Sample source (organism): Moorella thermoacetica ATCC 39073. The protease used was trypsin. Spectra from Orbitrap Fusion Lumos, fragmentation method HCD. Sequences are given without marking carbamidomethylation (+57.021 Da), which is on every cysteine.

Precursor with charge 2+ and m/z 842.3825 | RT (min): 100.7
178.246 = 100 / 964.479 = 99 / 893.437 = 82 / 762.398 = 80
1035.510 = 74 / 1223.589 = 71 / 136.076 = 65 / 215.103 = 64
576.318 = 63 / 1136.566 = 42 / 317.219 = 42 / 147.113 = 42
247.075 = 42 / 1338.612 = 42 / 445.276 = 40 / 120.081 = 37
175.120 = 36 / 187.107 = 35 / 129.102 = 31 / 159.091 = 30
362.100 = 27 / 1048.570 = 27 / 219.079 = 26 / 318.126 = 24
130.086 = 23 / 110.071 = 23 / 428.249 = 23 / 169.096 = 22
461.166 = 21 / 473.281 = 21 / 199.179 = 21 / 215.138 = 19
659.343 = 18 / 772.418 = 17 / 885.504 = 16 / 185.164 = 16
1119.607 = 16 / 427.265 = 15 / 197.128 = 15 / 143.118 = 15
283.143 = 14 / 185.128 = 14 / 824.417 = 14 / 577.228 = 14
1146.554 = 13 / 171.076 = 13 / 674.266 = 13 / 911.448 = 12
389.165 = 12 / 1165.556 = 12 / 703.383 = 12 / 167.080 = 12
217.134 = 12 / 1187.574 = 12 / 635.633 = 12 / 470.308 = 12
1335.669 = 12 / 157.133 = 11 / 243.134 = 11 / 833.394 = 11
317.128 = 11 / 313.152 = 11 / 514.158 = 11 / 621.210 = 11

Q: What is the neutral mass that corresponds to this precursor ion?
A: That works out to 1682.750 Da: (m/z − 1.00728) × 2.

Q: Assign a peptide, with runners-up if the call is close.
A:
#1 VDMDSTAAMWMQGIK, high

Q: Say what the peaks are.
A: y1-H2O+ 129.102, y1-NH3+ 130.086, y1+ 147.113, W immonium 159.091, a2+ 187.107, b2+ 215.103, internal DM-CO 219.079, internal DM 247.075, internal MQG 317.128, y3+ 317.219, internal MW 318.126, internal DMD 362.100, internal AMW 389.165, y4-H2O+ 427.265, y4-NH3+ 428.249, y4+ 445.276, b4+ 461.166, y5+ 576.318, internal MWMQ 577.228, y6+ 762.398, y7+ 893.437, y8+ 964.479, y9+ 1035.510, y10+ 1136.566, y11+ 1223.589, y12+ 1338.612

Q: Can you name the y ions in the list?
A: y1, y3, y4, y5, y6, y7, y8, y9, y10, y11 and y12.